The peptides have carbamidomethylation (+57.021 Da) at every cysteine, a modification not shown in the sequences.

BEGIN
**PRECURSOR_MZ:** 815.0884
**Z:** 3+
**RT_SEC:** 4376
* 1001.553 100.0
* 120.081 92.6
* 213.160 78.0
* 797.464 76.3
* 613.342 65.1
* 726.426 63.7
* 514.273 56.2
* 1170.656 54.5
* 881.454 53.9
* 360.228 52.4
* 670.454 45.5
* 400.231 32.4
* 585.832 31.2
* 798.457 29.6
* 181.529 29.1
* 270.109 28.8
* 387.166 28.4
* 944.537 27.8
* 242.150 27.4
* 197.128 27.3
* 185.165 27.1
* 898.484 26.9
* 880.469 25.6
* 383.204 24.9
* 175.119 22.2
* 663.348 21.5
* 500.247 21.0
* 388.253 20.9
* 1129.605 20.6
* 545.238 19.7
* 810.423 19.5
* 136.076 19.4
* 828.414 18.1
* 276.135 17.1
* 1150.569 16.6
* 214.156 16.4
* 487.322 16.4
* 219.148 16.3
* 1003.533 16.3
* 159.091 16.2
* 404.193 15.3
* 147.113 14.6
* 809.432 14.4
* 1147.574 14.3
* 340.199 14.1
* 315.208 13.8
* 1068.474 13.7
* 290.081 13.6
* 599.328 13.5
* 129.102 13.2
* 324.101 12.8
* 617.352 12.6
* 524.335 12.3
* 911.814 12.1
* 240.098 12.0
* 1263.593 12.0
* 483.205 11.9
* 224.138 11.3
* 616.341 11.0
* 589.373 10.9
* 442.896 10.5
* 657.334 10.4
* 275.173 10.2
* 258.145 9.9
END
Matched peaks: y1 +R 175.12 | y3 +PQ 400.23 | y4 +N 514.27 | y5 +V 613.34 | y6 +L 726.43 | y7 +A 797.46 | y8 +F 944.54 | y9 +G 1001.55 | y10 +Q 1129.61 | b2 +QL 242.15 | b8 898.48 | y3-NH3 383.20 | b2-H2O 224.14 | b6-NH3 663.35 | b7-H2O 809.43 | b7-NH3 810.42 | b8-H2O 880.47 | b8-NH3 881.45 | a2 214.16 | internal LV-CO 185.17 | internal LV 213.16 | internal PGD 270.11 | internal FQ 276.14 | internal QGFA 404.19 | internal PGDFQ 545.24 | imm. F 120.08
Best match: QLISTHFAPGDFQGFALVNPQR (almost certain)
Precursor mass error: -0.4 ppm
Intensity explained: 58%
Protein: Basement membrane-specific heparan sulfate proteoglycan core protein (Hspg2, Q05793)
Protein positions: 1342-1363
Organism: Mus musculus
Order taken from the database: Q1-L2, I3-A8, P9-F12, P20-Q21

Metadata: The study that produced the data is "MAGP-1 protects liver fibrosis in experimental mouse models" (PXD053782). Biological source: Mus musculus. Conditions of this sample: material: liver extracellular matrix scaffold; genotype: wild type (Mfap2+/+ littermate); treatment: carbon tetrachloride (CCl4) injection; time: 8 weeks of CCl4; extract: decellularized insoluble matrix, in-solution digest. Digested with trypsin. Spectra were acquired by HCD fragmentation; the instrument was LTQ Orbitrap Elite.